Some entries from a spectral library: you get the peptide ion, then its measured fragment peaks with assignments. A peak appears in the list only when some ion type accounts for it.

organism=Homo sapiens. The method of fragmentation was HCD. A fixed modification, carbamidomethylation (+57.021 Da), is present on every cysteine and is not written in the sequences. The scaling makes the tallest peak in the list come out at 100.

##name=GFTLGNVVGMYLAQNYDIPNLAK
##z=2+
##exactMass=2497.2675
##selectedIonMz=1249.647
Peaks
120.082	9 [Imm-F]
129.103	6 [y1-H2O]
136.076	4 [Imm-Y]
147.113	2 [y1]
187.145	2 [internal TL-CO]
205.098	2 [b2]
212.104	9 [internal PN]
215.140	5 [internal TL]
218.150	5 [y2]
271.141	4 [internal GNV]
285.157	4 [internal LGN]
288.135	9 [b3-H2O]
306.146	12 [b3]
325.189	11 [internal IPN]
331.235	4 [y3]
370.209	2 [internal GNVV]
384.226	3 [internal LGNV]
396.225	9 [internal PNLA]
401.219	2 [b4-H2O]
438.274	3 [internal IPNL]
542.332	100 [y5]
572.284	2 [b6-H2O]
573.269	8 [b6-NH3]
590.293	5 [b6]
655.415	22 [y6]
671.353	8 [b7-H2O]
672.337	18 [b7-NH3]
689.363	14 [b7]
770.438	9 [y7]
771.406	2 [b8-NH3]
788.428	3 [b8]
933.507	5 [y8]
1047.548	11 [y9]
1158.588	6 [y10-NH3]
1175.609	8 [y10]
1246.647	19 [y11]
1359.732	13 [y12]
1522.801	14 [y13]
1653.835	5 [y14]
1710.856	25 [y15]
1809.922	15 [y16]
Chance of being right: 99%

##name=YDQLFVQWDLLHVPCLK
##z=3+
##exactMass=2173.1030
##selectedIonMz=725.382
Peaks
159.091	36 [Imm-W]
251.103	14 [a2]
279.097	13 [b2]
407.156	35 [b3]
420.223	8 [y3]
517.279	100 [y4]
616.348	13 [y5]
696.359	34 [y11-NH3²⁺]
704.872	9 [y11²⁺]
753.403	14 [y6]
754.404	35 [y12²⁺]
827.936	11 [y13²⁺]
869.433	8 [b14-NH3²⁺]
1094.594	16 [y9]
1280.663	17 [y10]
Chance of being right: 99%

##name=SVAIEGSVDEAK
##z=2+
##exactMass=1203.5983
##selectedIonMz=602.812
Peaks
129.103	12 [y1-H2O]
130.087	2 [y1-NH3]
147.114	4 [y1]
157.135	37 [internal AI-CO]
159.114	100 [a2]
171.115	2 [internal VA]
185.130	17 [internal AI]
187.109	76 [b2]
201.126	3 [y2-NH3]
215.142	2 [internal IE-CO]
218.152	6 [y2]
240.137	3 [b3-H2O]
243.136	2 [internal IE]
245.078	3 [internal DE]
258.147	76 [b3]
316.118	3 [internal DEA]
329.186	4 [y3-H2O]
347.196	5 [y3]
462.220	18 [y4]
648.324	15 [y6]
705.348	70 [y7]
816.383	22 [y8-H2O]
834.391	99 [y8]
947.480	37 [y9]
1018.513	74 [y10]
Chance of being right: 99%

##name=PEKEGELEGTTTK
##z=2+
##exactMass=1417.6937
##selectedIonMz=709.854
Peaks
129.103	75 [y1-H2O]
130.087	14 [y1-NH3]
147.113	15 [y1]
199.108	51 [a2]
227.103	63 [b2]
230.150	10 [y2-H2O]
240.135	56 [internal EK-H2O]
248.161	26 [y2]
258.147	11 [internal EK]
300.157	3 [internal GEL]
349.210	18 [y3]
355.198	32 [b3]
369.178	4 [internal EKE-H2O]
387.187	3 [internal EKE]
429.199	3 [internal EGEL]
466.233	21 [b4-H2O]
484.241	37 [b4]
489.271	6 [y5-H2O]
507.279	57 [y5]
541.264	4 [b5]
587.803	4 [y11-H2O²⁺]
588.300	11 [y11-NH3²⁺]
596.807	70 [y11²⁺]
636.322	37 [y6]
661.328	6 [y12²⁺]
670.310	17 [b6]
700.850	18 [parent-H2O²⁺]
749.407	41 [y7]
783.394	13 [b7]
878.443	11 [y8]
917.458	6 [y9-H2O]
935.471	100 [y9]
1046.497	32 [y10-H2O]
1064.513	95 [y10]
1192.605	48 [y11]
1272.606	4 [b12]
Chance of being right: 99%